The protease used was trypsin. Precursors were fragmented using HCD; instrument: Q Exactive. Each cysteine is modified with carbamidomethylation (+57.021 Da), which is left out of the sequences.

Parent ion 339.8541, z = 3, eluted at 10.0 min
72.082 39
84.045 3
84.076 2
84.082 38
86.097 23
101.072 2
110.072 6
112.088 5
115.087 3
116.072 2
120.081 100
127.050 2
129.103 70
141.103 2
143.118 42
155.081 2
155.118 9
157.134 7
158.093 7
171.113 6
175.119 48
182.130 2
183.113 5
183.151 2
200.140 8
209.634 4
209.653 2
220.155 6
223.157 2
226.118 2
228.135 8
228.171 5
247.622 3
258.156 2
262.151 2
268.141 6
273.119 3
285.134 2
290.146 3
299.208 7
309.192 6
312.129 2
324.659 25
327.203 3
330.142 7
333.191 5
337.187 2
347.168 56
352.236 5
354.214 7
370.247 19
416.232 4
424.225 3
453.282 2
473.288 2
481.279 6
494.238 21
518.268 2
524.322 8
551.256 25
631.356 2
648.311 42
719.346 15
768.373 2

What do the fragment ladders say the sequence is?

Precursor m/z 339.8541, charge 3+, neutral mass 1016.540 Da.

y ions in order from the C-terminus, measured from water plus a proton (19.018):
y1 175.119: +156.101 = R
y2 290.146: +115.027 = D
y3 347.168: +57.022 = G
y4 494.238: +147.070 = F
y5 551.256: +57.018 = G
y6 648.311: +97.055 = P
y7 719.346: +71.035 = A
Last y ion to whole peptide (MH+): 298.20 = residues not identified by this step

Here is the b series, read from the N-terminus and starting from a proton (1.007):
b2 171.113: +170.106 = a gap, perhaps A + V, or G + L/I
b3 299.208: +128.095 = K
b4 370.247: +71.039 = A
b6 524.322: +154.075 = a gap, perhaps G + P

Together the steps give <gap 170.106>KAPGFGDR, with each open stretch written as its mass.

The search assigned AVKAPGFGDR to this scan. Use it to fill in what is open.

170.106: AV, 170.106 by calculation
Whole peptide: calculated 1016.540 Da, measured 1016.540.

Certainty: 99%
Fragment annotation: 175.119 = y1; 290.146 = y2; 347.168 = y3; 494.238 = y4; 247.622 = y4^2+; 551.256 = y5; 648.311 = y6; 324.659 = y6^2+; 719.346 = y7; 424.225 = y8^2+; 171.113 = b2; 299.208 = b3; 370.247 = b4; 524.322 = b6; 158.093 = y1-NH3; 273.119 = y2-NH3; 330.142 = y3-NH3; 141.103 = b3-H2O^2+; 352.236 = b4-H2O; 143.118 = a2; 155.081 = internal-PG; 200.140 = internal-KA; 226.118 = internal-APG; 228.171 = internal-VK; 354.214 = internal-KAPG; 72.082 = immonium V; 84.082 = immonium K-NH3; 112.088 = immonium R-NH3; 120.081 = immonium F